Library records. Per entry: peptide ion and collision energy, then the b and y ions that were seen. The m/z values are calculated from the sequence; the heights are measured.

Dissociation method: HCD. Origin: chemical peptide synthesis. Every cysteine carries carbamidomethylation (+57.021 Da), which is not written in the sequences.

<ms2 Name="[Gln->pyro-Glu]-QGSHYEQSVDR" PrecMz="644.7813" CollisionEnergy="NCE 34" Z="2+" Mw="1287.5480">
<m_z>175.119 290.146 389.214 393.152 450.678 476.246 517.239 556.215 560.755 589.265 604.305 685.258 733.348 813.316 896.411 900.348 999.417 1033.470 1114.444</m_z>
<intensity>54 8 7 95 1 29 28 29 5 2 36 25 83 11 100 7 2 3 8</intensity>
<ann>"y_1" "y_2" "y_3" "b_4" "b_8++" "y_4" "y_8++" "b_5" "y_9++" "y_10++" "y_5" "b_6" "y_6" "b_7" "y_7" "b_8" "b_9" "y_8" "b_10"</ann>
</ms2>

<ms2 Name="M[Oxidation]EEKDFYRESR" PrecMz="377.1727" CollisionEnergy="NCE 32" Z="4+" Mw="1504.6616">
<m_z>175.119 262.151 274.151 355.683 391.194 429.217 486.730 550.778</m_z>
<intensity>28 40 21 83 16 100 69 10</intensity>
<ann>"y_1" "y_2" "y_4++" "y_5++" "y_3" "y_6++" "y_7++" "y_8++"</ann>
</ms2>

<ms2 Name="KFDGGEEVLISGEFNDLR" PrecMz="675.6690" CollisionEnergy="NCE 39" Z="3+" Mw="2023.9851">
<m_z>175.119 276.171 288.203 391.198 403.230 448.219 488.243 517.273 634.283 664.341 763.326 793.384 850.405 862.394 937.437 975.478 1050.521 1163.605</m_z>
<intensity>87 4 100 9 7 3 3 10 11 31 41 12 39 42 72 20 19 4</intensity>
<ann>"y_1" "b_2" "y_2" "b_3" "y_3" "b_4" "b_9++" "y_4" "b_6" "y_5" "b_7" "y_6" "y_7" "b_8" "y_8" "b_9" "y_9" "y_10"</ann>
</ms2>

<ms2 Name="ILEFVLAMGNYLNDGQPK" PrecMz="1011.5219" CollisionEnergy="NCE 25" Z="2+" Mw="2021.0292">
<m_z>227.175 244.166 356.218 429.246 503.286 544.273 602.355 658.315 715.439 771.400 786.476 898.438 917.516 934.463 1048.506 1105.527 1236.568 1251.644 1307.605 1420.689 1519.757 1778.878</m_z>
<intensity>18 47 20 11 24 7 47 16 13 16 27 4 7 18 16 100 78 4 73 53 16 4</intensity>
<ann>"b_2" "y_2" "b_3" "y_4" "b_4" "y_5" "b_5" "y_6" "b_6" "y_7" "b_7" "y_16++" "b_8" "y_8" "y_9" "y_10" "y_11" "b_11" "y_12" "y_13" "y_14" "b_16"</ann>
</ms2>

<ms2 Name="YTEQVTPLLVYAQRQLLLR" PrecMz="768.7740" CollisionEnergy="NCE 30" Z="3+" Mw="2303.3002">
<m_z>175.119 265.118 394.161 522.219 580.849 621.288 630.383 686.925 743.467 791.993 842.517 892.051 956.081 1020.602 1071.126</m_z>
<intensity>6 17 4 8 3 4 6 5 3 85 100 66 45 43 11</intensity>
<ann>"y_1" "b_2" "b_3" "b_4" "y_9++" "b_5" "y_10++" "y_11++" "y_12++" "y_13++" "y_14++" "y_15++" "y_16++" "y_17++" "y_18++"</ann>
</ms2>

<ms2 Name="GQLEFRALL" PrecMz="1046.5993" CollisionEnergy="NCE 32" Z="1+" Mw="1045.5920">
<m_z>186.087 299.171 428.214 472.324 575.282 619.393 731.383 748.435 802.421 861.519 915.505</m_z>
<intensity>27 21 19 12 10 100 56 5 21 5 26</intensity>
<ann>"b_2" "b_3" "b_4" "y_4" "b_5" "y_5" "b_6" "y_6" "b_7" "y_7" "b_8"</ann>
</ms2>

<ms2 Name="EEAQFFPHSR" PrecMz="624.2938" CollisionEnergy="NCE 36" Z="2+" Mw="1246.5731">
<m_z>175.119 259.092 262.151 330.130 399.210 458.188 496.263 605.257 643.331 790.399 918.458 989.495</m_z>
<intensity>11 17 12 5 9 3 100 2 48 59 18 19</intensity>
<ann>"y_1" "b_2" "y_2" "b_3" "y_3" "b_4" "y_4" "b_5" "y_5" "y_6" "y_7" "y_8"</ann>
</ms2>

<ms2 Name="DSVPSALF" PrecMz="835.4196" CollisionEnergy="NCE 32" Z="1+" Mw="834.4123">
<m_z>166.086 203.066 279.170 302.135 350.207 437.239 534.292 557.257 633.361 670.341</m_z>
<intensity>8 6 14 6 6 5 100 8 3 4</intensity>
<ann>"y_1" "b_2" "y_2" "b_3" "y_3" "y_4" "y_5" "b_6" "y_6" "b_7"</ann>
</ms2>

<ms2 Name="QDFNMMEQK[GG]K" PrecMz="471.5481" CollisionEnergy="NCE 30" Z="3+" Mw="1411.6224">
<m_z>147.113 244.093 259.158 323.680 389.200 389.251 391.161 454.720 505.204 511.742 517.309 636.245 646.352 767.285 777.392 908.433 1022.476</m_z>
<intensity>18 15 2 2 7 38 10 10 45 3 28 29 100 3 51 11 3</intensity>
<ann>"y_1" "b_2" "y_3++" "y_4++" "y_5++" "y_2" "b_3" "y_6++" "b_4" "y_7++" "y_3" "b_5" "y_4" "b_6" "y_5" "y_6" "y_7"</ann>
</ms2>

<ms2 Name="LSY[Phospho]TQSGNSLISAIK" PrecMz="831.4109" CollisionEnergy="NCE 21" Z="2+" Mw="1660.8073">
<m_z>147.113 201.123 260.197 331.234 418.266 444.153 531.350 545.201 644.434 673.259 731.353 731.466 760.291 774.869 845.509 902.531 931.356 989.563 1018.388 1117.621 1131.472 1218.669 1244.556 1331.588 1402.625 1461.698 1515.709</m_z>
<intensity>34 3 18 18 95 45 26 28 12 46 36 18 22 32 16 74 16 100 8 34 15 51 40 9 6 5 24</intensity>
<ann>"y_1" "b_2" "y_2" "y_3" "y_4" "b_3" "y_5" "b_4" "y_6" "b_5" "y_13++" "y_7" "b_6" "y_14++" "y_8" "y_9" "b_8" "y_10" "b_9" "y_11" "b_10" "y_12" "b_11" "b_12" "b_13" "y_13" "b_14"</ann>
</ms2>

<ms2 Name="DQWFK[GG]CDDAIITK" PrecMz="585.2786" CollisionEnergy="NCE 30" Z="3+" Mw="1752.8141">
<m_z>147.113 244.093 248.160 361.245 410.193 430.172 468.229 474.329 545.366 577.241 589.298 660.393 662.832 755.872 775.420 819.378 935.450 1177.588 1324.657</m_z>
<intensity>23 100 55 46 2 21 10 16 22 3 58 23 54 42 36 2 61 17 2</intensity>
<ann>"y_1" "b_2" "y_2" "y_3" "b_5++" "b_3" "y_8++" "y_4" "y_5" "b_4" "y_9++" "y_6" "y_10++" "y_11++" "y_7" "b_5" "y_8" "y_9" "y_10"</ann>
</ms2>

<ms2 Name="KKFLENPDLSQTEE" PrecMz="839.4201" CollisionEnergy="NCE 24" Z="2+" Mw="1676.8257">
<m_z>257.197 277.103 378.151 506.209 517.350 593.241 646.392 650.848 701.372 706.325 760.435 765.894 918.405 972.515 1032.448 1085.599 1172.631 1300.690</m_z>
<intensity>13 13 40 13 13 13 27 27 53 7 47 100 33 20 7 27 13 13</intensity>
<ann>"b_2" "y_2" "y_3" "y_4" "b_4" "y_5" "b_5" "b_11++" "b_12++" "y_6" "b_6" "b_13++" "y_8" "b_8" "y_9" "b_9" "b_10" "b_11"</ann>
</ms2>

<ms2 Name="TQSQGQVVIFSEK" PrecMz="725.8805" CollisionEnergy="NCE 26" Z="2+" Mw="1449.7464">
<m_z>147.113 230.114 276.155 317.146 363.187 445.204 502.226 510.256 567.811 611.327 623.340 630.284 675.357 722.408 729.353 821.477 828.421 941.505 949.535 1006.557 1088.573 1134.615 1221.647</m_z>
<intensity>3 89 4 16 22 7 3 35 2 8 28 3 5 25 5 19 6 4 10 57 2 19 100</intensity>
<ann>"y_1" "b_2" "y_2" "b_3" "y_3" "b_4" "b_5" "y_4" "y_10++" "y_11++" "y_5" "b_6" "y_12++" "y_6" "b_7" "y_7" "b_8" "b_9" "y_8" "y_9" "b_10" "y_10" "y_11"</ann>
</ms2>

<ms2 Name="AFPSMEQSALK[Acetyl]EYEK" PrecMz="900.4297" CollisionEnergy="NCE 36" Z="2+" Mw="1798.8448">
<m_z>147.113 219.113 276.155 316.166 403.198 439.219 568.261 738.367 791.377 851.451 922.488 1009.520 1137.579 1266.621 1397.662 1484.694 1581.746</m_z>
<intensity>35 26 26 3 4 68 68 100 9 60 47 93 36 36 24 34 10</intensity>
<ann>"y_1" "b_2" "y_2" "b_3" "b_4" "y_3" "y_4" "y_5" "y_13++" "y_6" "y_7" "y_8" "y_9" "y_10" "y_11" "y_12" "y_13"</ann>
</ms2>